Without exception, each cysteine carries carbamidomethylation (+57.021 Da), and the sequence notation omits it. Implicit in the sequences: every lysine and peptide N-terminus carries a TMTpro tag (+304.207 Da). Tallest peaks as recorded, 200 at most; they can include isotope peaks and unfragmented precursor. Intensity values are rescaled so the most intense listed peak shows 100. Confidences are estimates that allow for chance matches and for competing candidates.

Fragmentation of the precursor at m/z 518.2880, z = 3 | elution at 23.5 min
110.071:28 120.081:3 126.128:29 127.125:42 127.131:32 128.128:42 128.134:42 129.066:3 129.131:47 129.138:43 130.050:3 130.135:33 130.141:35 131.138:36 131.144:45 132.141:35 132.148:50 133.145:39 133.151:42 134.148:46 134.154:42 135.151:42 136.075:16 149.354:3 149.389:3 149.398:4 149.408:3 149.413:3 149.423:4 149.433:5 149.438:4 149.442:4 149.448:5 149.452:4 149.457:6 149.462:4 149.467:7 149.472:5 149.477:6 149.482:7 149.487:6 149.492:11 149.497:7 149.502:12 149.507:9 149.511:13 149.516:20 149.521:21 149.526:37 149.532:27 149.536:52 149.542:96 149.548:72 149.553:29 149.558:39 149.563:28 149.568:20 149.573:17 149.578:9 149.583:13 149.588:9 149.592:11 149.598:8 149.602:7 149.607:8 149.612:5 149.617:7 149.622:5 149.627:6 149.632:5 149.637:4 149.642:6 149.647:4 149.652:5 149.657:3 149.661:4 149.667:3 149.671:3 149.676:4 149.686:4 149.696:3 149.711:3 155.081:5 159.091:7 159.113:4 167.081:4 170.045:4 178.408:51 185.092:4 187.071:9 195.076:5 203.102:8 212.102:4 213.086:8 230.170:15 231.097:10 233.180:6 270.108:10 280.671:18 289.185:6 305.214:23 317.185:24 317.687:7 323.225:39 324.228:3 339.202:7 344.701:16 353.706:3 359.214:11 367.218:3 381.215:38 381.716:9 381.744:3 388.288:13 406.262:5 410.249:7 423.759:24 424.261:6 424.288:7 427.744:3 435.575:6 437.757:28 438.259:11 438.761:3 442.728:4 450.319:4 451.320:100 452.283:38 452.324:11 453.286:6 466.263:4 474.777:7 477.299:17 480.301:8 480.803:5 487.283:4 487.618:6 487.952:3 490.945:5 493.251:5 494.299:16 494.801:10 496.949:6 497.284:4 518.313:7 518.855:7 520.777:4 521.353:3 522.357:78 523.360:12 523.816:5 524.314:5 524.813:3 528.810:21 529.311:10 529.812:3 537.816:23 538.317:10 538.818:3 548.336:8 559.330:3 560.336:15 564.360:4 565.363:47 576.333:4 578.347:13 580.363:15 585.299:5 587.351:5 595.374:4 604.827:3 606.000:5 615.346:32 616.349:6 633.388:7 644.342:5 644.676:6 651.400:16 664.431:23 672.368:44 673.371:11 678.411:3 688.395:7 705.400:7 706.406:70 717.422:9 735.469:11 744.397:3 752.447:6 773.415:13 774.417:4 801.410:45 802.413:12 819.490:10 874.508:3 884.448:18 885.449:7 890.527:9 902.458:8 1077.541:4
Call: FYGETEAK
Certainty: 0.99
Precursor mass error: -0.5 ppm
Backbone bonds with an ion: 7 of 7
Protein: ATPase family gene 2 protein homolog A (AFG2A, Q8NB90)
Residues: 427-434
Taxon: Homo sapiens
Identified fragments: imm F (120.081), reporter (126.128), reporter (127.125), reporter (127.131), reporter (128.128), reporter (128.134), reporter (129.131), reporter (129.138), reporter (130.135), reporter (130.141), reporter (131.138), reporter (131.144), reporter (132.141), reporter (132.148), reporter (133.145), reporter (133.151), reporter (134.148), reporter (134.154), reporter (135.151), imm Y (136.075), cleaved tag (305.214), a1 (424.288), y1 (451.320), b1 (452.283), y1 iso1 (452.324), b1 iso1 (453.286), y2 (522.357), y2 iso1 (523.360), a2 (587.351), b2 (615.346), b2 iso1 (616.349), y3-H2O (633.388), y3 (651.400), b3 (672.368), b3 iso1 (673.371), y4 (752.447), a4 (773.415), a4 iso1 (774.417), b4 (801.410), b4 iso1 (802.413), b5-H2O (884.448), b5-H2O iso1 (885.449), b5 (902.458)

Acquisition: The specimen is from Homo sapiens. Recorded for this sample: strain: HCT116; material: cell lysate; extract: soluble fraction after 48-58 °C heat gradient; multiplexed treatments: water control, O-acetyl-ADP-ribose, ADP-ribose, nicotinamide, NAD, AMP (1 mM each). The protease here was trypsin. Precursors were fragmented using HCD; instrument: Orbitrap Fusion Lumos.